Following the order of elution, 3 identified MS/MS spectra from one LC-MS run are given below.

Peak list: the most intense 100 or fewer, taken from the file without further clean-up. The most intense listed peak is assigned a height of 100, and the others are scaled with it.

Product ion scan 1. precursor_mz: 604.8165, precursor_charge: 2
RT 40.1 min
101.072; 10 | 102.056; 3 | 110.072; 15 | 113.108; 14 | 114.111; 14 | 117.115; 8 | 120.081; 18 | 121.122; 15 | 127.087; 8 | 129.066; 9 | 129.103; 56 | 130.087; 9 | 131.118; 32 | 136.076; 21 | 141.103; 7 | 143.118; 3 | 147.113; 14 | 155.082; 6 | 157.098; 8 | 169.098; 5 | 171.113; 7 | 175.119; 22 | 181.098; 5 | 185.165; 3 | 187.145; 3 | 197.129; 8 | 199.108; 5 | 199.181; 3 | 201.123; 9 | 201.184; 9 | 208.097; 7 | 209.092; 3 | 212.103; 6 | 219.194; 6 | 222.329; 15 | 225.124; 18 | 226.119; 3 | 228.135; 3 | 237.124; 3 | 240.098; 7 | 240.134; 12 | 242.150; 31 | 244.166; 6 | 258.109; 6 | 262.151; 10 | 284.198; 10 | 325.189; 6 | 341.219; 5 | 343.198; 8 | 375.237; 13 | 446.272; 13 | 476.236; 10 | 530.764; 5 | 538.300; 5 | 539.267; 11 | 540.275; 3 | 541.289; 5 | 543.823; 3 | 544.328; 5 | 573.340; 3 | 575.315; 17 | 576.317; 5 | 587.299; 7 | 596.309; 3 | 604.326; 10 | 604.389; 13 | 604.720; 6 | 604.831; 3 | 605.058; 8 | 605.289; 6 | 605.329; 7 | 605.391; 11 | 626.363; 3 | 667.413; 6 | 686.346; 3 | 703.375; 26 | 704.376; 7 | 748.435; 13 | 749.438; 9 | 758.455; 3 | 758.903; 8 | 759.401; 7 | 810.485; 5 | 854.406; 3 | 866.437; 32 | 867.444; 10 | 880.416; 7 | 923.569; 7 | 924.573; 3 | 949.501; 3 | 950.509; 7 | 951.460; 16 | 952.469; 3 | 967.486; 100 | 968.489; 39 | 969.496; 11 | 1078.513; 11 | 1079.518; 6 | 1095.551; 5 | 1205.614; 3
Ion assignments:
* 175.119 = y1 +R
* 262.151 = y2 +S
* 375.237 = y3 +L
* 446.272 = y4 +A
* 575.315 = y5 +E
* 703.375 = y6 +Q
* 866.437 = y7 +Y
* 967.486 = y8 +T
* 1095.551 = y9 +Q
* 242.150 = b2 +LQ
* 343.198 = b3 +T
* 686.346 = y6-NH3
* 1078.513 = y9-NH3
* 539.267 = y9-H2O^2
* 225.124 = b2-NH3
* 325.189 = b3-H2O
* 596.309 = p-NH3^2
* 101.072 = imm Q
* 102.056 = imm E
* 136.076 = imm Y
* 576.317 = y5 isotope
* 704.376 = y6 isotope
* 867.444 = y7 isotope
* 968.489 = y8 isotope
* 969.496 = y8 2nd isotope
* 1079.518 = y9-NH3 isotope
Interpretation: LQTYQEALSR
Match confidence: 99%
Other contenders: none in contention
Modified residues: none
Theoretical neutral mass: 1207.6197 Da
Cleavages seen: 9 of 9

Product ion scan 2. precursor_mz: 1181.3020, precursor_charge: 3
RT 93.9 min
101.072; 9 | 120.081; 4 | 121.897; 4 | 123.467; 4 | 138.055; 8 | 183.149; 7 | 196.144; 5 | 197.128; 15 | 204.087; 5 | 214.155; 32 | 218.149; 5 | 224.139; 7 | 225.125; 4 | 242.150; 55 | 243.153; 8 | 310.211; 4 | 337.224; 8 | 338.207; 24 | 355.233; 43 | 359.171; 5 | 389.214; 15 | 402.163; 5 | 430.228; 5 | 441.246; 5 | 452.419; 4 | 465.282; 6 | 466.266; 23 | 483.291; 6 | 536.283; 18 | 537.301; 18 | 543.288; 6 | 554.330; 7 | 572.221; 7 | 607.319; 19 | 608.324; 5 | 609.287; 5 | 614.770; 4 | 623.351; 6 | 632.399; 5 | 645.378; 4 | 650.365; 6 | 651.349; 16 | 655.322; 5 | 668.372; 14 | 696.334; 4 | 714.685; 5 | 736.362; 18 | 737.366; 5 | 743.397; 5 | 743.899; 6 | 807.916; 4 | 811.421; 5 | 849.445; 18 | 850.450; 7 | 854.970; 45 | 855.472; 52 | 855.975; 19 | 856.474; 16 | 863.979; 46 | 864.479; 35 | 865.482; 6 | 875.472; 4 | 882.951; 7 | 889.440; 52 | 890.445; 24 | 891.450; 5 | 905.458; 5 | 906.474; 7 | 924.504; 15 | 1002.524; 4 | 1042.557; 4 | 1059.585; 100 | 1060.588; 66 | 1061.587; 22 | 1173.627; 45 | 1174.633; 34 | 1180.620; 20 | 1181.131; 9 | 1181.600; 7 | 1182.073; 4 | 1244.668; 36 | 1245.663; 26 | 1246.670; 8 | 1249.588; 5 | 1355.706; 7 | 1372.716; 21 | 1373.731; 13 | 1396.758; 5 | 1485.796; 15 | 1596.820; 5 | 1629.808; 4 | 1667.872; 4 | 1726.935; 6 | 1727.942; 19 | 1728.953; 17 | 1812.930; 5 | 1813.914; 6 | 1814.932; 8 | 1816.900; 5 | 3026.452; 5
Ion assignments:
* 218.149 = y2 +AK
* 389.214 = y4 +GN
* 536.283 = y5 +F
* 607.319 = y6 +A
* 736.362 = y7 +E
* 849.445 = y8 +L
* 1059.585 = y10 +PL
* 1173.627 = y11 +N
* 1244.668 = y12 +A
* 1372.716 = y13 +Q
* 1485.796 = y14 +I
* 743.397 = y14^2
* 1726.935 = y16 +QI
* 863.979 = y16^2
* 1042.557 = y19^2 +LED
* 1355.706 = y13-NH3
* 854.970 = y16-H2O^2
* 855.472 = y16-NH3^2
* 1596.820 = b29-H2O^2
* 214.155 = int QI-CO
* 242.150 = int QI
* 355.233 = int QII
* 483.291 = int QIIQ
* 101.072 = imm Q
* 120.081 = imm F
* 243.153 = int QI isotope
* 608.324 = y6 isotope
* 737.366 = y7 isotope
* 743.899 = y14^2 isotope
* 850.450 = y8 isotope
* 855.975 = y16-NH3^2 isotope
* 856.474 = y16-NH3^2 2nd isotope
* 864.479 = y16^2 isotope
* 1060.588 = y10 isotope
* 1061.587 = y10 2nd isotope
* 1174.633 = y11 isotope
* 1245.663 = y12 isotope
* 1246.670 = y12 2nd isotope
Interpretation: KKKETQPGKM[Oxidation]QGTLEDQIIQANPLLEAFGNAK
Match confidence: 90%
Other contenders: none in contention
Modified residues: oxidation on M10
Theoretical neutral mass: 3540.8610 Da
Cleavages seen: 13 of 31

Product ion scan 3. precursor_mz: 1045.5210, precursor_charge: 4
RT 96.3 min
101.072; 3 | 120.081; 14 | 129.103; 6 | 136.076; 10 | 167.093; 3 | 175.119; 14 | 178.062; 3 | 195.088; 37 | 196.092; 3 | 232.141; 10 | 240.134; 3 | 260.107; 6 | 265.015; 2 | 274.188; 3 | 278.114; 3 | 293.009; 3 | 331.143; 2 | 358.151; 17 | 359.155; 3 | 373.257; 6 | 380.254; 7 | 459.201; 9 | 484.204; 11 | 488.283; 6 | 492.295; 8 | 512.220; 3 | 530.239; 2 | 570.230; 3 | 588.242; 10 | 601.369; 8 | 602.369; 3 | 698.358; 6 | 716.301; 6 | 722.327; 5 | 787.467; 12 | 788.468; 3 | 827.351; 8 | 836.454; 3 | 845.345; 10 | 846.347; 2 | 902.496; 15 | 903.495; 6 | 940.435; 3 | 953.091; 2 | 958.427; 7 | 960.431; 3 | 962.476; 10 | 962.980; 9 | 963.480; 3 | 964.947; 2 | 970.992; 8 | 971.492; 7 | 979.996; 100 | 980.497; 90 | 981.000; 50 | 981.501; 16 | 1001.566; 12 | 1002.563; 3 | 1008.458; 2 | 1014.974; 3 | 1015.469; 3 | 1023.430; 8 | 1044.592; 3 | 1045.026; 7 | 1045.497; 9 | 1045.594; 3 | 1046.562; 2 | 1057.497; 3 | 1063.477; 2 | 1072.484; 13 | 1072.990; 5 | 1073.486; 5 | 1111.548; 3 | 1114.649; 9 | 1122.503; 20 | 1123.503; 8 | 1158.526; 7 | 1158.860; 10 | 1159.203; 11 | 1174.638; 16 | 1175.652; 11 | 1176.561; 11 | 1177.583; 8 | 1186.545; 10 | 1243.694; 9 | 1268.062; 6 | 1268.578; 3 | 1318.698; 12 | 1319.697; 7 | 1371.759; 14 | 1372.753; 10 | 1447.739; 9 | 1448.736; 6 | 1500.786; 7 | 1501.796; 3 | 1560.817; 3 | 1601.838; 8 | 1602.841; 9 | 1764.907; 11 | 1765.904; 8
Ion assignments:
* 175.119 = y1 +R
* 274.188 = y2 +V
* 373.257 = y3 +V
* 488.283 = y4 +D
* 601.369 = y5 +L
* 787.467 = y7 +SV
* 902.496 = y8 +D
* 1001.566 = y9 +V
* 1114.649 = y10 +L
* 1243.694 = y11 +E
* 1371.759 = y13 +GA
* 1500.786 = y14 +E
* 1601.838 = y15 +T
* 1764.907 = y16 +Y
* 979.996 = y18^2 +GH
* 970.992 = y18-H2O^2
* 358.151 = int GHY
* 359.155 = int TEGA
* 459.201 = int GHYT
* 101.072 = imm Q
* 120.081 = imm F
* 136.076 = imm Y
* 602.369 = y5 isotope
* 788.468 = y7 isotope
* 903.495 = y8 isotope
* 971.492 = y18-H2O^2 isotope
* 980.497 = y18^2 isotope
* 981.000 = y18^2 2nd isotope
* 981.501 = y18^2 3rd isotope
* 1002.563 = y9 isotope
* 1372.753 = y13 isotope
* 1501.796 = y14 isotope
* 1602.841 = y15 isotope
* 1765.904 = y16 isotope
Interpretation: LFRPDNFIFGQSGAGNNWAKGHYTEGAELVDSVLDVVR
Match confidence: 90%
Other contenders: none in contention
Modified residues: none
Theoretical neutral mass: 4178.0610 Da
Cleavages seen: 15 of 37

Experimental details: Organism: Homo sapiens. Sample conditions: material: kidney tissue; method: LC-MS/MS, Q Exactive HF. Fragmented by HCD.